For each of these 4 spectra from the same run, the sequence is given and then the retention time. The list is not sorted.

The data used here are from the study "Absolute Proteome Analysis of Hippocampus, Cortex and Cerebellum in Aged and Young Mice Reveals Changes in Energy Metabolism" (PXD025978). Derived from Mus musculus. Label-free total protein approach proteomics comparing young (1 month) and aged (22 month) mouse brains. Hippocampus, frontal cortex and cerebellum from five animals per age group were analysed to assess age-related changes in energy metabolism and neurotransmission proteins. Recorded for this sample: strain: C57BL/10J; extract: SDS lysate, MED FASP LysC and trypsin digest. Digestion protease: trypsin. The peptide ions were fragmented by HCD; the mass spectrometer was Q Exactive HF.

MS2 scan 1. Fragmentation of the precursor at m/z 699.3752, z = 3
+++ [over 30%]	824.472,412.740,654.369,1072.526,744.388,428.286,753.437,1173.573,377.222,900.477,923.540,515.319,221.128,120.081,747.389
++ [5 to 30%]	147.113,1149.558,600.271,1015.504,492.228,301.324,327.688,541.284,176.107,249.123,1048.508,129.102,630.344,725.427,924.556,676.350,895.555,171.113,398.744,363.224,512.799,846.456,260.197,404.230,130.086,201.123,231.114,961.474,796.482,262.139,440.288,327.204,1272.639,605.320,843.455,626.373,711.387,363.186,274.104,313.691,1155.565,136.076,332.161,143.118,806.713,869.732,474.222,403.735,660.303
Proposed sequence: QRQGAIVAVTGDGVNDSPALK (0.99)
Assignments: 147.113 y(1); 260.197 y(2); 428.286 y(4); 515.319 y(5); 630.344 y(6); 744.388 y(7); 843.455 y(8); 900.477 y(9); 1015.504 y(10); 1072.526 y(11); 1173.573 y(12); 1272.639 y(13); 541.284 b(5); 654.369 b(6); 327.688 b(6)(2+); 753.437 b(7); 377.222 b(7)(2+); 824.472 b(8); 412.740 b(8)(2+); 923.540 b(9); 512.799 b(10)(2+); 129.102 y(1)-18; 130.086 y(1)-17; 1155.565 y(12)-18; 262.139 b(5)-18(2+); 403.735 b(8)-18(2+); 404.230 b(8)-17(2+); 626.373 a(6); 796.482 a(8); 143.118 int VA-28; 171.113 int VA; 201.123 int VT; 274.104 int TGD
Recorded at 58.9 min

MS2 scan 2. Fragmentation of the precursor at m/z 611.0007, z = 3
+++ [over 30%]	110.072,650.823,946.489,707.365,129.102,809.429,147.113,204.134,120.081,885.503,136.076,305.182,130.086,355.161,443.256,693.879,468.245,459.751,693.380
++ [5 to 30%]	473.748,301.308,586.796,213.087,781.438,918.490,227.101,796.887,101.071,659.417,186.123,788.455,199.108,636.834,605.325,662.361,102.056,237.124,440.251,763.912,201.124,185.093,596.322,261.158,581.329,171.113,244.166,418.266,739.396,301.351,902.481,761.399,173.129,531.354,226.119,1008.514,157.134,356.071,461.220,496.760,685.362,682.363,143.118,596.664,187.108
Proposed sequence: TYRQLFHPEQLITGK (0.99)
Assignments: 147.113 y(1); 204.134 y(2); 305.182 y(3); 418.266 y(4); 531.354 y(5); 788.455 y(7); 885.503 y(8); 443.256 y(8)(2+); 662.361 b(5); 809.429 b(6); 946.489 b(7); 473.748 b(7)(2+); 586.796 b(9)(2+); 650.823 b(10)(2+); 707.365 b(11)(2+); 763.912 b(12)(2+); 129.102 y(1)-18; 130.086 y(1)-17; 186.123 y(2)-18; 187.108 y(2)-17; 201.124 y(4)-17(2+); 237.124 a(2); 781.438 a(6); 918.490 a(7); 605.325 precursor-17(3+); 199.108 int PE-28; 227.101 int PE; 261.158 int LF; 355.161 int PEQ; 468.245 int PEQL; 581.329 int PEQLI; 101.071 Q immonium; 102.056 E immonium; 110.072 H immonium; 120.081 F immonium; 136.076 Y immonium
Recorded at 67.5 min

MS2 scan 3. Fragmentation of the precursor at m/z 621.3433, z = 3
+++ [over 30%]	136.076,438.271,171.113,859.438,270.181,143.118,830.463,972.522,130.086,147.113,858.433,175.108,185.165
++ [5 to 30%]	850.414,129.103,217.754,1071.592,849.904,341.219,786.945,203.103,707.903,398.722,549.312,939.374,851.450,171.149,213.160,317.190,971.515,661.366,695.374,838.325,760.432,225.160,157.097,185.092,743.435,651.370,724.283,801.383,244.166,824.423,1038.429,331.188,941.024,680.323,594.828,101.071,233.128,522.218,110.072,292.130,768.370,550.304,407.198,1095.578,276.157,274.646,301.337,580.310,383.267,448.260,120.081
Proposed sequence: TTSSALLTRTHINYGVK (0.95)
Assignments: 147.113 y(1); 580.310 y(5); 594.828 y(10)(2+); 651.370 y(11)(2+); 743.435 y(13)(2+); 786.945 y(14)(2+); 203.103 b(2); 129.103 y(1)-18; 130.086 y(1)-17; 185.092 b(2)-18; 175.108 a(2); 110.072 H immonium; 136.076 Y immonium
Recorded at 51.2 min

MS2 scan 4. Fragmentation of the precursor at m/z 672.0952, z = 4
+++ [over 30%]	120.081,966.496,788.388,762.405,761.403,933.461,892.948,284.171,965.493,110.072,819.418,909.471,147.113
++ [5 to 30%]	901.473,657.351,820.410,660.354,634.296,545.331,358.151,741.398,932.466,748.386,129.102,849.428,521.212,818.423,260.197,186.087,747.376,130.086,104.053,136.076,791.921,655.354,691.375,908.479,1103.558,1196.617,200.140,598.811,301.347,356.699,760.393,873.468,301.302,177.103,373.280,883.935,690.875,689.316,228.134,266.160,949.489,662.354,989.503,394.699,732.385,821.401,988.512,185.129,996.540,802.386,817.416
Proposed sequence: VQRAVCMLSN[Deamidated]TTAIAEAWARLDHK (0.98)
Assignments: 147.113 y(1); 284.171 y(2); 996.540 y(8); 1196.617 y(10); 598.811 y(10)(2+); 655.354 y(11)(2+); 690.875 y(12)(2+); 741.398 y(13)(2+); 791.921 y(14)(2+); 849.428 y(15)(2+); 892.948 y(16)(2+); 949.489 y(17)(2+); 228.134 b(2); 657.351 b(6); 788.388 b(7); 394.699 b(7)(2+); 901.473 b(8); 988.512 b(9); 129.102 y(1)-18; 130.086 y(1)-17; 266.160 y(2)-18; 908.479 y(7)-17; 732.385 y(13)-18(2+); 883.935 y(16)-18(2+); 200.140 a(2); 760.393 a(7); 104.053 M immonium; 110.072 H immonium; 691.375 y(12)(2+)+i
Recorded at 103.2 min